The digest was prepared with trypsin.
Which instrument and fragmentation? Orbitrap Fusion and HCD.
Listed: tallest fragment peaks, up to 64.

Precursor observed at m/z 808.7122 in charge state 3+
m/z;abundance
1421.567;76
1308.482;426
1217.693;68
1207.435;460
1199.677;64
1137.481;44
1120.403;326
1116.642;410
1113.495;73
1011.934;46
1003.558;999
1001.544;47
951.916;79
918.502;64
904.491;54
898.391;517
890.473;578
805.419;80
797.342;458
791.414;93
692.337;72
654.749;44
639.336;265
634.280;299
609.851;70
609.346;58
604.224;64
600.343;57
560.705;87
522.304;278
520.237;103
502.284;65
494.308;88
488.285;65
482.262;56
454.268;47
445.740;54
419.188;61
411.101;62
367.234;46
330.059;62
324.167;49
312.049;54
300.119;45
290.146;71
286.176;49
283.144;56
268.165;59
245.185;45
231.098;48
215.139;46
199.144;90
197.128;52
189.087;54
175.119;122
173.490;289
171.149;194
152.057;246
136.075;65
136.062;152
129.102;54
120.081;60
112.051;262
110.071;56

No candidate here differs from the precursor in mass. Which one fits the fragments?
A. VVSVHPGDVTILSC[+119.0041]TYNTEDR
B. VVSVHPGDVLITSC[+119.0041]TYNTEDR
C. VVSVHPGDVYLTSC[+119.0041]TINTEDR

B; VVSVHPGDVLITSC[+119.0041]TYNTEDR. Matching the b and y ions to the spectrum gives 21 for A, 26 for B and 13 for C.

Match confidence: strong
Peaks accounted for: 175.12: y1, 290.15: y2, 419.19: y3, 520.24: y4, 634.28: y5, 797.34: y6, 898.39: y7, 1120.40: y8, 560.71: y8^2+, 1207.44: y9, 604.22: y9^2+, 1308.48: y10, 654.75: y10^2+, 1421.57: y11, 951.92: y16^2+, 1113.50: y19^2+, 199.14: b2, 286.18: b3, 522.30: b5, 890.47: b9, 445.74: b9^2+, 1003.56: b10, 502.28: b10^2+, 1116.64: b11, 1217.69: b12, 609.35: b12^2+, 1011.93: y17-NH3^2+, 268.17: b3-H2O, 367.23: b4-H2O, 1199.68: b12-H2O, 600.34: b12-H2O^2+, 171.15: a2, 494.31: a5, 189.09: TS internal, 197.13: IT-H2O internal, 215.14: IT internal, 231.10: TE internal, 324.17: SVH internal, 411.10: TSC[+119.0041] internal, 482.26: PGDVL internal, 110.07: immonium H, 136.08: immonium Y, 609.85: b12^2+ M+1